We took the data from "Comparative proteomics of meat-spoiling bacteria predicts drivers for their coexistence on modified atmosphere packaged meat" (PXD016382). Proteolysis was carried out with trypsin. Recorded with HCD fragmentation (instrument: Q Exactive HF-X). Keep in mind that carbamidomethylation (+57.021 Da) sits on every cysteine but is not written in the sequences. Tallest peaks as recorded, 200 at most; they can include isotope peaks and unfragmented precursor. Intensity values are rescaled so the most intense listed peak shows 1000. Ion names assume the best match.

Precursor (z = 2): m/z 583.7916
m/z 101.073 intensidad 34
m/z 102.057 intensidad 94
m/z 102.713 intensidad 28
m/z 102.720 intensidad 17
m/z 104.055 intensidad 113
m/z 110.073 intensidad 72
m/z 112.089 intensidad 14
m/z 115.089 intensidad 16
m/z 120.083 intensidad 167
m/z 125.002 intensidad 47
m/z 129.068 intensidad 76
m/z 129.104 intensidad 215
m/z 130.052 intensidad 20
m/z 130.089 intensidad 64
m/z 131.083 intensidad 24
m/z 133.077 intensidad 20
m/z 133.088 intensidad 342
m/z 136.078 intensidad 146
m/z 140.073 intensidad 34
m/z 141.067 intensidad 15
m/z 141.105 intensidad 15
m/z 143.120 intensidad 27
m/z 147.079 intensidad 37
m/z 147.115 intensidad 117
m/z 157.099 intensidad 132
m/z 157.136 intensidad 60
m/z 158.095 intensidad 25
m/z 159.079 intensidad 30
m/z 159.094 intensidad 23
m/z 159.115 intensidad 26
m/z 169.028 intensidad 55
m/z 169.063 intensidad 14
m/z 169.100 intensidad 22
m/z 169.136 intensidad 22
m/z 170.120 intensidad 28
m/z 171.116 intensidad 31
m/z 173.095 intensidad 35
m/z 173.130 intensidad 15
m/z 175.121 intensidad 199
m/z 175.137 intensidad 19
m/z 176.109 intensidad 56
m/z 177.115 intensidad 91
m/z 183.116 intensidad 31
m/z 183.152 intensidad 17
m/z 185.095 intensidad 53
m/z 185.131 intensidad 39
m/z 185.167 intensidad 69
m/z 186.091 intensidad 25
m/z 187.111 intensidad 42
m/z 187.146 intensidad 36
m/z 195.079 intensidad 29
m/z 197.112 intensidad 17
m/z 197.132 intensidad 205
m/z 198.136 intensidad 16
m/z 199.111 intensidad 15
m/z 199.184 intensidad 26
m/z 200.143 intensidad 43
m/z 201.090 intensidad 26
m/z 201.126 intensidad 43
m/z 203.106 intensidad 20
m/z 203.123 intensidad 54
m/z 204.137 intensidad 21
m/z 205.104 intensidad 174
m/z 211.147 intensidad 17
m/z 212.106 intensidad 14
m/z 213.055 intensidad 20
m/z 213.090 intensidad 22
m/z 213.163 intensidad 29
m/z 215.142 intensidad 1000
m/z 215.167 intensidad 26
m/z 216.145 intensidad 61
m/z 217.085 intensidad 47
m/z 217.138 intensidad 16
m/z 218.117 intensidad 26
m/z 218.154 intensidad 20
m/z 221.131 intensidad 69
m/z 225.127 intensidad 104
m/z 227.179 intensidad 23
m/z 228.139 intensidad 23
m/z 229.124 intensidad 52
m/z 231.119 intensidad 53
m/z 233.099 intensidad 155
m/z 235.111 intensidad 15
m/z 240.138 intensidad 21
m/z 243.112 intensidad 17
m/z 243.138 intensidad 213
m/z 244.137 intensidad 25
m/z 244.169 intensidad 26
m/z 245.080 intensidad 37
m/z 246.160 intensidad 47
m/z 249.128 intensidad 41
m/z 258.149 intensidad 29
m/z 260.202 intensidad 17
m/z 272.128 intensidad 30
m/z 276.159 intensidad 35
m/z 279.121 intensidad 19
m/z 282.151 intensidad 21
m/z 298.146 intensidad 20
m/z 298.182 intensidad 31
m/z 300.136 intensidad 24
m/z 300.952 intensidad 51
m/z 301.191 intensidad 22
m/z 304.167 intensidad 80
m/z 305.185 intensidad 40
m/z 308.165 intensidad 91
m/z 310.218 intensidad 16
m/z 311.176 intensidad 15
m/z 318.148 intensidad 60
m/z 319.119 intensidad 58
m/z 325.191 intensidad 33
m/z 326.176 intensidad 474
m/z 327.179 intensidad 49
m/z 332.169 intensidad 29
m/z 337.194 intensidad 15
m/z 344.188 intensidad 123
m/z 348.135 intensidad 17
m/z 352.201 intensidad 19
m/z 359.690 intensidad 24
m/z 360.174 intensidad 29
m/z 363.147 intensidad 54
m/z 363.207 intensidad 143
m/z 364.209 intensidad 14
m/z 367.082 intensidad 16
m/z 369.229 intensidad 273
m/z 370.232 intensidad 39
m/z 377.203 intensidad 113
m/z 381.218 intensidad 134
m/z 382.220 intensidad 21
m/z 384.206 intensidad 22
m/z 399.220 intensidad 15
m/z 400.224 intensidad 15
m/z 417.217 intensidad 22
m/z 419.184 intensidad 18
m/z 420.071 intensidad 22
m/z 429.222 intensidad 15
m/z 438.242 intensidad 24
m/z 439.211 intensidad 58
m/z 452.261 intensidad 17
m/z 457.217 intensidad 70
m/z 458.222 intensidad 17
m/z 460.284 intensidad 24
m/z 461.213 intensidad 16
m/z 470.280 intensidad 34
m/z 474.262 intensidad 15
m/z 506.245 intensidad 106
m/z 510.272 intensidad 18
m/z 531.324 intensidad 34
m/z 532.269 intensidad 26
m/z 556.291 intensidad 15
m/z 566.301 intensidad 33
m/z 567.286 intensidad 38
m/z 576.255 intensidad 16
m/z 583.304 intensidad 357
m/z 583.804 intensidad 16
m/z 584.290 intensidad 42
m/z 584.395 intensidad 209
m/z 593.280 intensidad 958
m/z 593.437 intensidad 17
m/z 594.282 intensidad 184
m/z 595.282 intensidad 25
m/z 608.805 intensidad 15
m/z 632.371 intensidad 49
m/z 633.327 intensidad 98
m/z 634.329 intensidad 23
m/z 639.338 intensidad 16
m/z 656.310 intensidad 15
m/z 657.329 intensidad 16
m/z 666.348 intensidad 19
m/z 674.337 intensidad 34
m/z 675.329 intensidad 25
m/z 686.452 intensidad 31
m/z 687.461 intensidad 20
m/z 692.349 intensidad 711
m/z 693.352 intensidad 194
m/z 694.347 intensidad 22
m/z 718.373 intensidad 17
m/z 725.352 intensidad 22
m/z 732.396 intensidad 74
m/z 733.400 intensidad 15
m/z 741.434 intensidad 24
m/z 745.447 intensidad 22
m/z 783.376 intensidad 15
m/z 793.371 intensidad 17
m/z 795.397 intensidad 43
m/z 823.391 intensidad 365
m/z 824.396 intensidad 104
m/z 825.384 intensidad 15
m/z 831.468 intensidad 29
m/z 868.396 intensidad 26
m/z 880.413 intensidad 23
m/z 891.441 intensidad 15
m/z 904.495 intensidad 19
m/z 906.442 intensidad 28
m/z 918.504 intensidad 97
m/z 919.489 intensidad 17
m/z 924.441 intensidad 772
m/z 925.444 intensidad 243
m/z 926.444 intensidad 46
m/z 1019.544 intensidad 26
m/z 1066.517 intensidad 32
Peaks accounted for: 175.121 [y1 +R], 246.160 [y2 +A], 377.203 [y3 +M], 506.245 [y4 +E], 593.280 [y5 +S], 692.349 [y6 +V], 823.391 [y7 +M], 924.441 [y8 +T], 243.138 [b2 +EI], 344.188 [b3 +T], 158.095 [y1-NH3], 360.174 [y3-NH3], 576.255 [y5-NH3], 674.337 [y6-H2O], 675.329 [y6-NH3], 225.127 [b2-H2O], 326.176 [b3-H2O], 457.217 [b4-H2O], 556.291 [b5-H2O], 102.057 [a1], 215.142 [a2], 159.115 [int VS-CO], 169.100 [int VS-H2O], 187.111 [int VS], 203.123 [int MV-CO], 205.104 [int TM-CO], 217.085 [int SE], 231.119 [int MV], 233.099 [int TM], 332.169 [int TMV], 104.055 [immonium M], 112.089 [immonium R-NH3], 216.145 [a2 isotope], 327.179 [b3-H2O isotope], 458.222 [b4-H2O isotope], 594.282 [y5 isotope], 595.282 [y5 2nd isotope], 693.352 [y6 isotope], 824.396 [y7 isotope], 925.444 [y8 isotope], 926.444 [y8 2nd isotope]
Sequence: EITMVSEMAR (99%)
Chemical formula: C47H83N13O17S2; Explained intensity: 51%; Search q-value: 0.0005
Likely also present: FTSVVTIDER/2 at m/z 583.82, with 249.128 [b2], 304.167 [y2], 633.327 [y5], 732.396 [y6], 831.468 [y7], 918.504 [y8], 1019.544 [y9]